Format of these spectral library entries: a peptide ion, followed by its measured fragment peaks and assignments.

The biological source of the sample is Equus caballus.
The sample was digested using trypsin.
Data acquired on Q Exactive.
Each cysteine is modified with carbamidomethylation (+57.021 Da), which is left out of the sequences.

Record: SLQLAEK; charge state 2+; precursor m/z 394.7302
[101.071, 12] [Imm-Q]
[102.055, 10] [Imm-E]
[110.072, 11]
[115.087, 2]
[116.071, 2]
[120.081, 4]
[126.055, 4]
[126.091, 2]
[127.087, 3]
[128.107, 6]
[129.066, 3]
[129.102, 37] [y1-H2O]
[130.086, 21] [y1-NH3]
[131.118, 1]
[136.076, 10]
[147.113, 29] [y1]
[149.023, 2]
[150.027, 3]
[151.028, 3]
[155.082, 4]
[155.118, 1]
[156.077, 3]
[157.134, 3] [int(LA-CO)]
[171.076, 3]
[173.092, 2] [int(AE-CO)]
[173.128, 100] [a2]
[175.119, 4]
[181.061, 3]
[185.129, 3] [int(LA)]
[185.165, 4]
[196.145, 7]
[197.128, 5]
[201.087, 5] [int(AE)]
[201.123, 6] [b2]
[214.155, 5] [int(LQ-CO)]
[224.139, 4]
[225.123, 3]
[240.134, 5]
[242.150, 6] [int(LQ)]
[246.181, 3]
[248.160, 2]
[257.173, 3]
[258.145, 14] [y2-H2O]
[268.165, 4]
[276.155, 9] [y2]
[285.666, 3] [y5-H2O²⁺]
[295.177, 5]
[296.160, 5]
[297.192, 2]
[313.187, 3] [int(QLA)]
[329.181, 2] [b3]
[347.192, 14] [y3]
[416.287, 2]
[424.219, 3]
[442.229, 3] [int(QLAE)]
[460.276, 10] [y4]
[570.325, 5] [y5-H2O]
[571.308, 12] [y5-NH3]
[577.319, 2]
[588.335, 6] [y5]
Chance of being right: 98%